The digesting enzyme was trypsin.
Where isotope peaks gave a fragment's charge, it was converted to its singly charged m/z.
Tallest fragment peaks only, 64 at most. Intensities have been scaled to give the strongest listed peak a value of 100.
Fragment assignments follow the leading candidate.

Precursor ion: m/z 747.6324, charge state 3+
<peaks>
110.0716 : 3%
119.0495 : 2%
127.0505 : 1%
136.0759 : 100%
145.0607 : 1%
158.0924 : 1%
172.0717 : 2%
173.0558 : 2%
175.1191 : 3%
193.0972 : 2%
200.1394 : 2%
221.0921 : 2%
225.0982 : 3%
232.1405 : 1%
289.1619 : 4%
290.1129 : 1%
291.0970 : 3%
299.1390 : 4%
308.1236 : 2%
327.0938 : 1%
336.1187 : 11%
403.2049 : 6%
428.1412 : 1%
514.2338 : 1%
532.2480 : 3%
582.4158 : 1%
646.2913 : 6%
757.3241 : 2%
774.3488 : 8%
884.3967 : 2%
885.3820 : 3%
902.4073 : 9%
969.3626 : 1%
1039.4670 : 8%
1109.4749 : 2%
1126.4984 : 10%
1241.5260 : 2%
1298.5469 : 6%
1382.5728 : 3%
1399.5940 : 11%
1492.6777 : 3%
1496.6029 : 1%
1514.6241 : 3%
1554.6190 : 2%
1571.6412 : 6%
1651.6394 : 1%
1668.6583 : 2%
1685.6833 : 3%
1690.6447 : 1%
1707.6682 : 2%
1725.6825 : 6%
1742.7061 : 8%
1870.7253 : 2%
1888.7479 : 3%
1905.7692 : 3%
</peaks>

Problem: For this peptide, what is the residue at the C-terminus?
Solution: R, arginine.

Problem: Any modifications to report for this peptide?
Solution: No modification to report.

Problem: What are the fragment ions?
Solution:
175.1191  y1 +R
232.1405  y2 +G
289.1619  y3 +G
403.2049  y4 +N
532.2480  y5 +E
646.2913  y6 +N
774.3488  y7 +Q
902.4073  y8 +Q
1039.4670  y9 +H
1126.4984  y10 +S
1241.5260  y11 +D
1298.5469  y12 +G
1399.5940  y13 +T
1514.6241  y14 +D
1571.6412  y15 +G
1685.6833  y16 +N
1742.7061  y17 +G
1905.7692  y18 +Y
173.0558  b2 +DG
336.1187  b3 +Y
158.0924  y1-NH3
514.2338  y5-H2O
757.3241  y7-NH3
884.3967  y8-H2O
885.3820  y8-NH3
1109.4749  y10-NH3
1382.5728  y13-NH3
1496.6029  y14-H2O
1554.6190  y15-NH3
1668.6583  y16-NH3
1725.6825  y17-NH3
1888.7479  y18-NH3
145.0607  a2
308.1236  a3
172.0717  int(GN)
193.0972  int(GY-CO)
221.0921  int(GY)
225.0982  int(SH)
110.0716  imm(H)
136.0759  imm(Y)

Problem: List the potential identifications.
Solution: DGYYGNGDTGDSHQQNENGGR
Conf.: secure, 99%
Alternative assignments: nothing close

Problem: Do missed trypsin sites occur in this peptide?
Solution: None.

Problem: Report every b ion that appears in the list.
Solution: b2 and b3.

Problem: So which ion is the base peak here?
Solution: m/z 136.0759 represents imm(Y), namely the immonium ion of tyrosine.

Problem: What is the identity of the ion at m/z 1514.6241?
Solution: m/z 1514.6241 represents y14, namely the last 14 residues (DTGDSHQQNENGGR), charge 1+.